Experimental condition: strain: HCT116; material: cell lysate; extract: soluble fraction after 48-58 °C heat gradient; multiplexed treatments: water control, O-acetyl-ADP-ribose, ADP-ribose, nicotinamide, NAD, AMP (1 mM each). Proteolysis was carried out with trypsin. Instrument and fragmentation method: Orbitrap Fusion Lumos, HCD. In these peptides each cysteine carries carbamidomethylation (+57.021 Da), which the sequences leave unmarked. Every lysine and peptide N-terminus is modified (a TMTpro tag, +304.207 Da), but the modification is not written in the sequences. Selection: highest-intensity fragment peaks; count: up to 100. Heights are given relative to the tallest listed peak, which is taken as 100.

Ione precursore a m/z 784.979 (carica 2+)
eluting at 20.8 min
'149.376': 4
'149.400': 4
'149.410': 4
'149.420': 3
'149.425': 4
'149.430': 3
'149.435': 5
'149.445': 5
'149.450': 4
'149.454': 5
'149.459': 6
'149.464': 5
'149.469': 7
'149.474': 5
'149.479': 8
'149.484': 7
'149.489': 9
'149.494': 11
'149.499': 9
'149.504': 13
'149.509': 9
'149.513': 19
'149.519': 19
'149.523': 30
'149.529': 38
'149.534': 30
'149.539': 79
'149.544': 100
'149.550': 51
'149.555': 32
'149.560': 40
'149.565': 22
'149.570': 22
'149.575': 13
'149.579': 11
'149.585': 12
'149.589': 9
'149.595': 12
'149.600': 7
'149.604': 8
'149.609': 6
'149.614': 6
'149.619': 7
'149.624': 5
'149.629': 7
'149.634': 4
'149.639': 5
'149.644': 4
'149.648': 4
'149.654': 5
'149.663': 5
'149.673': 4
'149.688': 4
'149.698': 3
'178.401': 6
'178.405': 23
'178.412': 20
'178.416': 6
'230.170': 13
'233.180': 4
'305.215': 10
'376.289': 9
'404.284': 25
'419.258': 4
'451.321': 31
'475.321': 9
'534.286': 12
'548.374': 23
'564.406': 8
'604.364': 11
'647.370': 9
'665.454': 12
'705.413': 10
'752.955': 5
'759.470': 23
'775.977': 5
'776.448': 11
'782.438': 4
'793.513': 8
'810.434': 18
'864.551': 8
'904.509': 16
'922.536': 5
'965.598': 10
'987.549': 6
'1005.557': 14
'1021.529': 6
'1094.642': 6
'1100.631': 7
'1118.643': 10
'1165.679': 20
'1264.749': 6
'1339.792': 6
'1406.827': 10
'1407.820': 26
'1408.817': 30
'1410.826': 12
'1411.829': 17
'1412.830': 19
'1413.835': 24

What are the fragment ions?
{"451.32": "y1 +K", "564.41": "y2 +I", "665.45": "y3 +T", "793.51": "y4 +Q", "864.55": "y5 +A", "965.60": "y6 +T", "1094.64": "y7 +E", "1165.68": "y8 +A", "404.28": "b1 +V", "475.32": "b2 +A", "604.36": "b3 +E", "705.41": "b4 +T", "776.45": "b5 +A", "904.51": "b6 +Q", "1005.56": "b7 +T", "1118.64": "b8 +I", "987.55": "b7-H2O", "1100.63": "b8-H2O", "376.29": "a1", "775.98": "precursor-H2O++", "305.22": "intact tag"}

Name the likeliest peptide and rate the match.
VAETAQTIK
Estimated confidence: firm

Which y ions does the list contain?
y1, y2, y3, y4, y5, y6, y7 and y8.